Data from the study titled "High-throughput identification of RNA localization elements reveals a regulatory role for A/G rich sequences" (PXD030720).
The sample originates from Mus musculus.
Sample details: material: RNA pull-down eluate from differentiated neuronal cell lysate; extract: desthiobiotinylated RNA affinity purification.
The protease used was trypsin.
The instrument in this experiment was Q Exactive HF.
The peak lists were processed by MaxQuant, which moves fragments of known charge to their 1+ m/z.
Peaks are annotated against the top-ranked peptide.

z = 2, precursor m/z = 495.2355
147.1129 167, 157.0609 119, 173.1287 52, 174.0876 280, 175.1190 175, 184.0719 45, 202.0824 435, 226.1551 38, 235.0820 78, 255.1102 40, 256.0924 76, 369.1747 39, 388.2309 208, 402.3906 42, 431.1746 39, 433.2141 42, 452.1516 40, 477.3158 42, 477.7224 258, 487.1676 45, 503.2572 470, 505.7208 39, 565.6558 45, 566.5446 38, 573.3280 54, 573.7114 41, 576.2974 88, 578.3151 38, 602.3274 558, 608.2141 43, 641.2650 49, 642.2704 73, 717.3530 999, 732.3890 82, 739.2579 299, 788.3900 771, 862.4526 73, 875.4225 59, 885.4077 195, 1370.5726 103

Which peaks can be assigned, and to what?
ion	m/z
a2	174.0876
y1	175.1190
b2-H2O	184.0719
b2	202.0824
b3-H2O	255.1102
b3-NH3	256.0924
y3	388.2309
y4	503.2572
y5	602.3274
y6	717.3530
y7	788.3900
y8	875.4225

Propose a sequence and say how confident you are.
NSADVDNVR
Conf.: very strong

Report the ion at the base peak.
It is y6 at m/z 717.3530: the last 6 residues (DVDNVR), charge 1+.

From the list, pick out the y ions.
y1, y3, y4, y5, y6, y7 and y8.